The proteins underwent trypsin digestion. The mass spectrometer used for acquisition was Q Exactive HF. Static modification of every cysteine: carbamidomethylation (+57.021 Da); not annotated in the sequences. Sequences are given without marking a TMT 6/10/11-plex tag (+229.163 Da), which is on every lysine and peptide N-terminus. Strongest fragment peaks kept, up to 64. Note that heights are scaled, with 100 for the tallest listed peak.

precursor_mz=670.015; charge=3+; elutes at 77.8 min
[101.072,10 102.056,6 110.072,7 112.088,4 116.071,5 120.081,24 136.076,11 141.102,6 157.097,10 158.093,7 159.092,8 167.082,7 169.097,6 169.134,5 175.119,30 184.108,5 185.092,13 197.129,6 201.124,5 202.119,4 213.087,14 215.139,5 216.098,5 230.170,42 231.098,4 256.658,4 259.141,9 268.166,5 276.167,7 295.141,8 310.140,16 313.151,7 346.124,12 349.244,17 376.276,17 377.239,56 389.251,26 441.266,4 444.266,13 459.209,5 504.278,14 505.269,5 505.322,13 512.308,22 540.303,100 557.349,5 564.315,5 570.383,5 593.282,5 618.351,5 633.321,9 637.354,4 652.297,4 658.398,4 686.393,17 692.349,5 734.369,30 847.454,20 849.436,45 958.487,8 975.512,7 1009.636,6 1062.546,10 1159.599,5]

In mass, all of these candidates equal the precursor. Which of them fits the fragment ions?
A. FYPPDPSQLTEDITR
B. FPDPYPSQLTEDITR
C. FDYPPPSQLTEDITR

FYPPDPSQLTEDITR, listed as A.

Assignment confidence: 0.99
Assignments: 101.07 is imm(Q) | 102.06 is imm(E) | 112.09 is imm(R-NH3) | 120.08 is imm(F) | 136.08 is imm(Y) | 157.10 is PS-CO internal | 158.09 is y1-NH3 | 167.08 is PS-H2O internal | 175.12 is y1 | 185.09 is PS internal | 197.13 is LT-H2O internal | 213.09 is PD internal | 215.14 is LT internal | 216.10 is SQ internal | 230.17 is cleaved tag | 231.10 is TE internal | 259.14 is y2-NH3 | 276.17 is y2 | 295.14 is PSQ-H2O internal | 310.14 is PPD internal | 313.15 is PSQ internal | 346.12 is TED internal | 349.24 is a1 | 377.24 is b1 | 389.25 is y3 | 459.21 is LTED internal | 504.28 is y4 | 512.31 is a2 | 540.30 is b2 | 633.32 is y5 | 637.35 is b3 | 734.37 is y6 | 847.45 is y7 | 849.44 is b5 | 958.49 is y8-NH3 | 975.51 is y8 | 1062.55 is y9 | 1159.60 is y10